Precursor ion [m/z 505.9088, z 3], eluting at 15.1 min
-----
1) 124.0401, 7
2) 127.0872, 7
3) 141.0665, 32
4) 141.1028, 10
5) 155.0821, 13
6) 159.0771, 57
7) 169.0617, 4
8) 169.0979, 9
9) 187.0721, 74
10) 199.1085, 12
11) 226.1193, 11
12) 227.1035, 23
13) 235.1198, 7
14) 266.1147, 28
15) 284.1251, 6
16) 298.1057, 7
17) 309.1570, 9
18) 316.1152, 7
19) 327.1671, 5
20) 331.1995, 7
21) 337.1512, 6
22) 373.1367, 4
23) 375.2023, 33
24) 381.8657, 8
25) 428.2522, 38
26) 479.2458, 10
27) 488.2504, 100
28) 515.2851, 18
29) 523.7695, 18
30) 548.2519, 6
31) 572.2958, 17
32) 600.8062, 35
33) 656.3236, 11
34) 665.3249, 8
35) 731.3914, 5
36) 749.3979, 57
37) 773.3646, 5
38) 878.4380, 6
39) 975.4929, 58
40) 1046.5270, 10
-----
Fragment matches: 331.20 = y3+, 428.25 = y4+, 515.29 = y5+, 749.40 = y7+, 375.20 = y7++, 878.44 = y8+, 975.49 = y9+, 488.25 = y9++, 1046.53 = y10+, 523.77 = y10++, 572.30 = y11++, 600.81 = y12++, 665.32 = y13++, 187.07 = b2+, 316.12 = b3+, 373.14 = b4+, 731.39 = y7-H2O+, 479.25 = y9-H2O++, 656.32 = y13-H2O++, 169.06 = b2-H2O+, 298.11 = b3-H2O+, 159.08 = a2+, 127.09 = internal-GP-CO, 141.10 = internal-PA-CO, 155.08 = internal-GP, 169.10 = internal-PA, 199.11 = internal-PE-CO, 226.12 = internal-GPA, 227.10 = internal-PE, 235.12 = internal-PH, 266.11 = internal-EGP-H2O, 284.13 = internal-EGP, 548.25 = internal-PEPHS
First choice: GEEGPAPEPHSPPSK (near certain, 99%)
Mods: none
Molecular formula: C65H98N18O24
Calculated mass: 1514.7001 Da
Error: +2.9 ppm
Matched intensity: 91%
Protein's organism: Homo sapiens
Precursor neutral mass: 1514.705 Da

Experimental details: The sample comes from Homo sapiens. Tandem mass spectra were obtained by HCD.